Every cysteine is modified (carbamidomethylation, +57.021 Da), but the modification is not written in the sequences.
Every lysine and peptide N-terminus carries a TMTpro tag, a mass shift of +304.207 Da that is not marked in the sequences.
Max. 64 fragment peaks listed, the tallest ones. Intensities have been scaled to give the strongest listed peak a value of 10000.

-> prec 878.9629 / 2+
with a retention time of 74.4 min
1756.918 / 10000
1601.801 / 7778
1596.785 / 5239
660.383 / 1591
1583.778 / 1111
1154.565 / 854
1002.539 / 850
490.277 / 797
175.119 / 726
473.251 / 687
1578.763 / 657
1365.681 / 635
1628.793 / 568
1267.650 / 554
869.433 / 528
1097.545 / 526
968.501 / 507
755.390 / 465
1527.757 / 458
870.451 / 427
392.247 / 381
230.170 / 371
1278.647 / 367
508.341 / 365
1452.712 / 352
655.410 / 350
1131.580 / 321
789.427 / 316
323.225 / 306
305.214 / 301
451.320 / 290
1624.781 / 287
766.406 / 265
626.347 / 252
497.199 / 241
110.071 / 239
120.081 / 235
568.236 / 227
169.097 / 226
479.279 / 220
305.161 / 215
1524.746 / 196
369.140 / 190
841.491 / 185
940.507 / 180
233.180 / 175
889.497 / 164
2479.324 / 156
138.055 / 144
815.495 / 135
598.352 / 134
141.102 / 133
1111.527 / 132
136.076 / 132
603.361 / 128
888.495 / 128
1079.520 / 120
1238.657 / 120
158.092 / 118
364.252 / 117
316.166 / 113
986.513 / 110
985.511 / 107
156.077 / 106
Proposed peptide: SSFENVEGLPAFR (near certain, 99%)
Mods: only the fixed ones
Error: -0.2 ppm
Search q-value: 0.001
Source protein: Lysosome membrane protein 2 (Scarb2, P27615)
Species: Rattus norvegicus
Observed mass: 1755.911 Da
Peptide ends: one end was not made by the enzyme
Residues whose order the peaks leave open: P10-F12
Fragment ions:
1756.918 / 10000 prec
1601.801 / 7778 ?
1596.785 / 5239 ?
660.383 / 1591 y6
1583.778 / 1111 ?
1154.565 / 854 b8
1002.539 / 850 y9
490.277 / 797 y4
175.119 / 726 y1
473.251 / 687 y4-NH3
1578.763 / 657 ?
1365.681 / 635 y12
1628.793 / 568 ?
1267.650 / 554 b9
869.433 / 528 b5
1097.545 / 526 b7
968.501 / 507 b6
755.390 / 465 b4
1527.757 / 458 ?
870.451 / 427 prec-NH3^2
392.247 / 381 b1
230.170 / 371 ?
1278.647 / 367 y11
508.341 / 365 ?
1452.712 / 352 ?
655.410 / 350 ?
1131.580 / 321 y10
789.427 / 316 y7
323.225 / 306 ?
305.214 / 301 cleaved tag
451.320 / 290 ?
1624.781 / 287 ?
766.406 / 265 ?
626.347 / 252 b3
497.199 / 241 ?
110.071 / 239 ?
120.081 / 235 immonium F
568.236 / 227 ?
169.097 / 226 ?
479.279 / 220 b2
305.161 / 215 y2-NH3
1524.746 / 196 ?
369.140 / 190 ?
841.491 / 185 ?
940.507 / 180 a6
233.180 / 175 ?
889.497 / 164 ?
2479.324 / 156 ?
138.055 / 144 ?
815.495 / 135 ?
598.352 / 134 a3
141.102 / 133 ?
1111.527 / 132 ?
136.076 / 132 ?
603.361 / 128 y5
888.495 / 128 y8
1079.520 / 120 ?
1238.657 / 120 ?
158.092 / 118 y1-NH3
364.252 / 117 a1
316.166 / 113 int PAF
986.513 / 110 y9-NH3 13C
985.511 / 107 y9-NH3
156.077 / 106 ?

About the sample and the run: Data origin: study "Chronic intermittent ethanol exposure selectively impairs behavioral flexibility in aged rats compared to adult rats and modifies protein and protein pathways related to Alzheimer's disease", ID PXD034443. The sample originates from Rattus norvegicus. Sample details: material: hippocampus; time: young adult (8 weeks old at start); tmt mix: ethanol gavage and water gavage rats; fraction: 23. Protease for the digest: trypsin. Source instrument: Q Exactive HF.